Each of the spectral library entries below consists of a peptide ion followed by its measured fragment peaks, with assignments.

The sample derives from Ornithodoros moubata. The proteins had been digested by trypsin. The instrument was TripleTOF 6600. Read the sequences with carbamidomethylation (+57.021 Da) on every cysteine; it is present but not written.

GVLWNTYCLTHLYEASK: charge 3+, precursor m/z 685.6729
120.079 19
129.101 42 a2+
130.090 23
132.078 19
136.076 56 Y immonium
141.101 34
157.100 51
159.091 68 W immonium
175.120 31
187.107 23
199.100 19
201.115 18
221.113 15
226.152 12
234.142 23 y2+
261.126 15
270.181 37 b3+
272.172 23
299.151 15 y5++
301.182 12
305.183 22 y3+
384.175 12
414.214 20 int LWN
418.218 11
434.222 21 y4+
456.258 15 b4+
474.738 15 y8++
494.148 11
515.249 11
577.197 19
597.297 19 y5+
598.288 23
711.375 20
715.344 24
720.351 19
734.343 20 y12-H2O++
739.403 15
743.357 31 y12++
751.344 15
799.391 15
839.468 19
847.422 23 y7+
861.402 20
881.428 15
931.415 21
948.470 35 y8+
970.471 36
1058.503 11
1061.564 52 y9+
1084.471 16
1169.522 11
1189.568 11
1191.600 11
1221.598 42 y10+
1256.594 11
1366.655 12 y11-H2O+
1367.601 11
1384.658 11 y11+
1384.665 35
1436.646 11
1582.755 19
1599.752 100 y13+
1785.823 63 y14+
1898.917 40 y15+
Match confidence: 0.98